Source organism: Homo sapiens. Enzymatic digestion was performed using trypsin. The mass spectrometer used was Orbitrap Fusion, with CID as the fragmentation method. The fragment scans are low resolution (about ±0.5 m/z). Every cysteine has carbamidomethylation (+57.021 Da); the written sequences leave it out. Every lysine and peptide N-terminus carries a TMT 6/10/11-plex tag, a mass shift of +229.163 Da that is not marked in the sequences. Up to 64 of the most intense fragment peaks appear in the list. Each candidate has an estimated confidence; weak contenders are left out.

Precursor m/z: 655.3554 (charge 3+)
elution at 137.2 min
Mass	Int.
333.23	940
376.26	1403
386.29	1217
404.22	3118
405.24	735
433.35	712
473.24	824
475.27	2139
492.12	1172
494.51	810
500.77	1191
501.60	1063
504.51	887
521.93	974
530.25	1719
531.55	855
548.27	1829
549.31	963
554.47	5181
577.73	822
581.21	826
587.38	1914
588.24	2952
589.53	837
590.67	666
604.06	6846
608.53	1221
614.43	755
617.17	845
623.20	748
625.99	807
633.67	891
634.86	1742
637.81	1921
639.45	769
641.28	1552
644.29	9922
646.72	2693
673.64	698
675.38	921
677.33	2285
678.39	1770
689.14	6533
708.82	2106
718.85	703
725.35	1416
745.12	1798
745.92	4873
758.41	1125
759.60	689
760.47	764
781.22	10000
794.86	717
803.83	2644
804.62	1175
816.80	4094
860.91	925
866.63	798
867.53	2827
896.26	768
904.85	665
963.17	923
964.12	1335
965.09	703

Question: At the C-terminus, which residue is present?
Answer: It is arginine (R).

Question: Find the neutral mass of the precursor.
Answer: Taking the proton mass 1.00728 off the m/z and then multiplying by 3 gives 1963.044 Da.

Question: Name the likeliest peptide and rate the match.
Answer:
  M(+15.99)GFPTEQAVVALAATGR | 99%

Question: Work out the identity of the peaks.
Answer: b13²⁺ (781.22), y13²⁺ or b10-H2O²⁺ (644.29), b9²⁺ (604.06), b11²⁺ (689.14), b8²⁺ (554.47), b14²⁺ (816.80), y4 (404.22), y6 (588.24), y5 (475.27), y8 (758.41), y3 (333.23), b3 (581.21), y4 M+1 (405.24), y8 M+1 (759.60)

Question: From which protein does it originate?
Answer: Rhomboid domain-containing protein 3 (RHBDD3, Q9Y3P4), residues 335 to 351.

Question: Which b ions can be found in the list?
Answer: b3, b8, b9, b11, b13 and b14.

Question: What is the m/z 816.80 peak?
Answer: The peak at m/z 816.80 is assigned to b14²⁺, which represents the first 14 residues (MGFPTEQAVVALAA), charge 2+.

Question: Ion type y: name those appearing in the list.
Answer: y3, y4, y5, y6 and y8.